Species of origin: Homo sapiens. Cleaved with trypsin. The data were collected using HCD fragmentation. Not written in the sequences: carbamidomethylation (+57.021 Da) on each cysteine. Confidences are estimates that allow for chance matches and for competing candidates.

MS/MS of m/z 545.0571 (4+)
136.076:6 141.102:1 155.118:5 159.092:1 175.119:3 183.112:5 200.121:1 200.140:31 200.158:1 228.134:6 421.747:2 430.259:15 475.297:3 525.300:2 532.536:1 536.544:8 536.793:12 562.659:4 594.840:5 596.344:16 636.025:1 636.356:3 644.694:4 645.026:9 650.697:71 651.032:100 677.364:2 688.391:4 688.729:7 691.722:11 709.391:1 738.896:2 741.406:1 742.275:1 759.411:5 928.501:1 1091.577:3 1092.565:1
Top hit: NIYTIREVVTEIRDKATR (0.90)
Molecular formula: C94H161N29O30 | Share of listed intensity explained: 80% | Bond coverage: 8 of 17 | Protein: RNA-binding protein NOB1 (NOB1, Q9ULX3) | Residues: 26-43
Fragment annotation: 651.03 is y16³⁺ M+1 | 650.70 is y16³⁺ | 200.14 is a2 | 596.34 is y15³⁺ | 430.26 is y7²⁺ | 536.79 is y9-NH3²⁺ | 688.73 is y17³⁺ M+1 | 228.13 is b2 | 136.08 is imm(Y) | 594.84 is y10²⁺ | 562.66 is y14³⁺ | 688.39 is y17³⁺ | 475.30 is y4 | 175.12 is y1 | 421.75 is y7-NH3²⁺